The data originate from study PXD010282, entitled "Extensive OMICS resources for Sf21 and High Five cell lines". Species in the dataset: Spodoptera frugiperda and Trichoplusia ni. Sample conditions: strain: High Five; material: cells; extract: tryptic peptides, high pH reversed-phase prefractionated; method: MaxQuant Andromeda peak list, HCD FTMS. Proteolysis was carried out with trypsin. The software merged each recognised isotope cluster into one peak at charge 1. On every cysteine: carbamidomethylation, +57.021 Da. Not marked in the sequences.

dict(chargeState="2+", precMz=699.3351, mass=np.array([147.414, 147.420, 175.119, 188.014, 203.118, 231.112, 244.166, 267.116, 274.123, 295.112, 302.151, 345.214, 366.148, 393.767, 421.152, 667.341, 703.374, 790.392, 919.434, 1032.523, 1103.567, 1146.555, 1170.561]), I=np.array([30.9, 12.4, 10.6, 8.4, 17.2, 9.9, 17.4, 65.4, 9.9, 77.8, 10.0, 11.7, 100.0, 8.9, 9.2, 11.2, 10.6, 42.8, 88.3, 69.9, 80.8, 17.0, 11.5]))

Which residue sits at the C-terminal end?
Lysine (K)

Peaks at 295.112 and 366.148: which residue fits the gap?
The match is alanine (A): gap 71.036, residue mass 71.037.

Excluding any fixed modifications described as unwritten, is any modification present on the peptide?
Yes. To be listed: oxidation on M1.

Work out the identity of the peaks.
244.166 y2; 345.214 y3; 703.374 y7; 790.392 y8; 919.434 y9; 1032.523 y10; 1103.567 y11; 295.112 b2; 366.148 b3; 231.112 b2-CH4SO; 302.151 b3-CH4SO; 267.116 a2; 667.341 prec-CH4SO^2

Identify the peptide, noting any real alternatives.
- M(+15.99)FALESGEATTPK (99%)

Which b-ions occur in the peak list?
b2 and b3.

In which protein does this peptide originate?
Afadin isoform X1 (LOC113495058, A0A7E5VM85, Trichoplusia ni), residues 1746 to 1758.

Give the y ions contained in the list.
y2, y3, y7, y8, y9, y10 and y11.